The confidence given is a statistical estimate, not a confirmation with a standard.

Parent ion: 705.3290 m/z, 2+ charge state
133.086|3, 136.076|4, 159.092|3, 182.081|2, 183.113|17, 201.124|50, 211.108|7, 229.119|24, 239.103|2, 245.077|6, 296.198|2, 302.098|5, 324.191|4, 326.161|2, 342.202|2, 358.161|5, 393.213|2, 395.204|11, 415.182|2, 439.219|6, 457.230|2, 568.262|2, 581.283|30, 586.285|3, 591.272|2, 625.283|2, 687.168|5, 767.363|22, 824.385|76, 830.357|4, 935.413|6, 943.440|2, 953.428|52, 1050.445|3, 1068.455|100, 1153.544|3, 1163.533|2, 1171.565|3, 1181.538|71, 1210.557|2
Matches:
  EVIDEGWWRGY, near certain
PTMs: none; Share of listed intensity explained: 93%; Backbone bonds with an ion: 9 of 10; Protein match: Drebrin-like protein (DBNL, Q9UJU6); Residues: 402-412; Organism: Homo sapiens; Measured neutral mass: 1408.643 Da
Matched peaks:
imm Y	136.076
imm W	159.092
y(1)	182.081
a(2)	201.124
b(2)-H2O	211.108
b(2)	229.119
y(2)	239.103
internal DE	245.077
internal DEG	302.098
b(3)-H2O	324.191
b(3)	342.202
internal IDE	358.161
y(3)	395.204
internal IDEG	415.182
b(4)-H2O	439.219
b(4)	457.230
b(5)-H2O	568.262
y(4)	581.283
b(9)^2+	586.285
y(9)^2+	591.272
b(6)-H2O	625.283
y(5)	767.363
y(6)	824.385
y(7)-H2O	935.413
y(7)	953.428
y(8)-H2O	1050.445
y(8)	1068.455
b(9)-H2O	1153.544
y(9)-H2O	1163.533
b(9)	1171.565
y(9)	1181.538
b(10)-H2O	1210.557

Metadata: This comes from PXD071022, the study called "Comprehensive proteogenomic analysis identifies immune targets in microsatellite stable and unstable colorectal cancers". The sample was obtained from Homo sapiens. Recorded for this sample: material: primary tumor tissue (colon); clinical group: colorectal adenocarcinoma; extract: HLA class I peptides (W6/32 immunoprecipitation). Which protease was used? None; the peptides were measured undigested. The instrument in this experiment was Orbitrap Ascend.